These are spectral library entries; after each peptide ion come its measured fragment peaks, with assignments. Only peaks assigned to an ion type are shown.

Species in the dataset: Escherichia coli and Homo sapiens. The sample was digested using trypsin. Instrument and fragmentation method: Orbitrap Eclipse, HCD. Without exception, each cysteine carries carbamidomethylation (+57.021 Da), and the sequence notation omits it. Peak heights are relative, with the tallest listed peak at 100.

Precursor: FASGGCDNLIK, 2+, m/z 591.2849
86.096	7	immonium L/I
120.081	100	immonium F
129.102	11	y1-H2O
130.086	8	y1-NH3
145.061	5	int. SG
147.113	20	y1
191.118	79	a2
216.098	15	int. ASG
219.113	49	b2
260.197	10	y2
306.145	6	b3
373.281	5	y3
482.233	6	y9++
487.324	11	y4
508.746	7	y10-H2O++
582.280	5	parent-H2O++
602.352	9	y5
762.381	10	y6
819.403	19	y7
876.424	34	y8
963.455	93	y9
1034.491	19	y10
Confidence: 0.99

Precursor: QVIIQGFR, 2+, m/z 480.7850
84.044	18	immonium Q-NH3
86.096	100	immonium L/I
120.081	14	immonium F
175.119	37	y1
200.140	32	a2
210.124	21	b2-H2O
228.135	13	b2
379.209	21	y3
471.780	36	parent-H2O++
507.268	39	y4
620.352	47	y5
733.436	65	y6
Confidence: 0.99

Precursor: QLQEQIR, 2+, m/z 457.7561
84.044	27	immonium E-H2O
86.096	100	immonium L/I
101.071	34	a1
102.055	9	immonium E
175.119	36	y1
214.155	18	a2
224.139	10	b2-H2O
416.262	11	y3
448.753	35	parent-H2O++
545.304	20	y4
656.337	9	y5-NH3
673.367	31	y5
Confidence: 0.95